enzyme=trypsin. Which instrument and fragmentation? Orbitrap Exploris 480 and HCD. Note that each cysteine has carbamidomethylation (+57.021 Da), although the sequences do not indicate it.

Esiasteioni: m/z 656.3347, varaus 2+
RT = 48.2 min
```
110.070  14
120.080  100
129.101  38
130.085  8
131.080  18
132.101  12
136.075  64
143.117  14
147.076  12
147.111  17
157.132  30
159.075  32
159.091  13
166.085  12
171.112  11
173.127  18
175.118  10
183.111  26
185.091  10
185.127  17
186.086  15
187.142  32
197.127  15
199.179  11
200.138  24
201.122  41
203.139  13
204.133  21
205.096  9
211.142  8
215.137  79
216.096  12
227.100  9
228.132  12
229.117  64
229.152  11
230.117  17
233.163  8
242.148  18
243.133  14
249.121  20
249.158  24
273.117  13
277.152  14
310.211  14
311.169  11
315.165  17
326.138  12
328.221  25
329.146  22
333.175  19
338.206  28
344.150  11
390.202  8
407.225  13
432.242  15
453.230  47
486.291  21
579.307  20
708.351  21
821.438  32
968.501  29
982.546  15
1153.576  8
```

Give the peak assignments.
147.111,y1 +K
204.133,y2 +G
333.175,y3 +E
432.242,y4 +V
579.307,y5 +F
708.351,y6 +E
821.438,y7 +L
968.501,y8 +F
1153.576,y11 +GGA
159.075,b2 +TG
216.096,b3 +G
273.117,b4 +G
344.150,b5 +A
129.101,y1-H2O
130.085,y1-NH3
315.165,y3-H2O
131.080,a2
186.086,int. GGA
390.202,int. FLE
120.080,imm(F)

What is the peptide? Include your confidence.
{"TGGGAFLEFVEGK": "99%"}